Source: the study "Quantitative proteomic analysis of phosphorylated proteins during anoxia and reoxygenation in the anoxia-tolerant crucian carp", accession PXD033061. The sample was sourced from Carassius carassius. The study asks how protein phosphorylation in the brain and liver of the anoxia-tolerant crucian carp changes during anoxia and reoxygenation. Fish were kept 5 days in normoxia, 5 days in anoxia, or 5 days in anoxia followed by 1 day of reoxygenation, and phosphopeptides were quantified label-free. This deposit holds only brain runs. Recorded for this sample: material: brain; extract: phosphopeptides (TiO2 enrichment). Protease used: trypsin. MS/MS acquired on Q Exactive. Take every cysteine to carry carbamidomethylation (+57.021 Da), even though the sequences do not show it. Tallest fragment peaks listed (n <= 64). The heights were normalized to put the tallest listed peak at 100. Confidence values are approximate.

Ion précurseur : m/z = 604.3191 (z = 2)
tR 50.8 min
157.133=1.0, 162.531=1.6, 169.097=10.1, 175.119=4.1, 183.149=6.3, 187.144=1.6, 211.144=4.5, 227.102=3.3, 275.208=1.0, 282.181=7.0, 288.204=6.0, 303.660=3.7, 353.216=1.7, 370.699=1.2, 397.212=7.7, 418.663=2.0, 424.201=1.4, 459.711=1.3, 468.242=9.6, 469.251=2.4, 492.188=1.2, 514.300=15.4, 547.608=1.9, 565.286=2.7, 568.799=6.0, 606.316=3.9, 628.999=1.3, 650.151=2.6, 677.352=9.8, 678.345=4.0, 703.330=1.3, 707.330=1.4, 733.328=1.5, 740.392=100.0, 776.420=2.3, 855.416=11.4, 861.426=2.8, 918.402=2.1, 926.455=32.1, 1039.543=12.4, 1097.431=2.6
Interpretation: APIADPEPELR
ID confidence: confident
Close rivals: none found
Modifications: none
Molecular formula: C53H86N14O18
Calculated monoisotopic mass: 1206.6245 Da
Precursor neutral mass: 1206.624 Da
Stretches of unproven order: P6-E7, P8-E9
Explained peaks:
169.10,b2+
175.12,y1+
183.15,internal PI-CO
211.14,internal PI
227.10,internal PE
282.18,b3+
288.20,y2+
353.22,b4+
370.70,y6++
468.24,b5+
514.30,y4+
568.80,y10++
740.39,y6+
855.42,y7+
926.46,y8+
1039.54,y9+